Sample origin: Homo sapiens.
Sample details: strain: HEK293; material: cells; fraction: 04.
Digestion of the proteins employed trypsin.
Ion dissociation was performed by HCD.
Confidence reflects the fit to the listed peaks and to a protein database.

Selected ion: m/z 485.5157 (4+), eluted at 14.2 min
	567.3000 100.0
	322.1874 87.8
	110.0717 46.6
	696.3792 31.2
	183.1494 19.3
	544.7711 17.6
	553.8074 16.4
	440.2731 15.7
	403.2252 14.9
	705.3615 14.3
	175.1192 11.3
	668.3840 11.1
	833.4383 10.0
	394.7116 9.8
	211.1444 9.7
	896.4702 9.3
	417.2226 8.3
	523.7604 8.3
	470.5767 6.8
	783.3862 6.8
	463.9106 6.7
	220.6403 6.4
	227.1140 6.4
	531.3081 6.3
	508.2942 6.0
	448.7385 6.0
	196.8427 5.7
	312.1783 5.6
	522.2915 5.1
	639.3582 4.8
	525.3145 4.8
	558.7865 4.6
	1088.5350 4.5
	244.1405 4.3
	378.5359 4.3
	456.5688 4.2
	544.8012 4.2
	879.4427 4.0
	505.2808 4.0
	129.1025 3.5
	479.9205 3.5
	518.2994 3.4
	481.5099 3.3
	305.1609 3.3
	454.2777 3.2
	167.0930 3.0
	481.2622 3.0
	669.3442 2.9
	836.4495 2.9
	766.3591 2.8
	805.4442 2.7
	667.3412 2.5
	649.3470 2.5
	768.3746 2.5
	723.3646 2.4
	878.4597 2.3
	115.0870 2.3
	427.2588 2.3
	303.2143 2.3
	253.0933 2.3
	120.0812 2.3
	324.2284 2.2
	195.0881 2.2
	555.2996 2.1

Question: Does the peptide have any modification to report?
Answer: Yes, specifically deamidation on N14.

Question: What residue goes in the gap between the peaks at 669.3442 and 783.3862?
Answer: With a residue mass of 114.0429, asparagine (N) matches the gap of 114.0420.

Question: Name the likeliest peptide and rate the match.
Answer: SRPLANGHPILNNN[Deamidated]HRK (98%)

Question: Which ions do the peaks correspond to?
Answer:
ion	m/z
Imm-H	110.0717
y1-H2O+	129.1025
y3++	220.6403
b2-NH3+	227.1140
b2+	244.1405
y2+	303.2143
int. PIL	324.2284
b8++	417.2226
y3+	440.2731
y7++	448.7385
b4+	454.2777
parent-NH3++++	481.2622
parent-NH3++++ iso1	481.5099
y8++	505.2808
b10++	522.2915
b5+	525.3145
y9++	553.8074
y4+	555.2996
b6+	639.3582
int. PILNNN[Deamidated]	667.3412
a7+	668.3840
y5+	669.3442
b7+	696.3792
y6-NH3+	766.3591
y6+	783.3862
a8+	805.4442
b8+	833.4383
y7-NH3+	879.4427
y7+	896.4702

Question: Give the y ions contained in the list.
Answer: y2, y3, y4, y5, y6, y7, y8 and y9.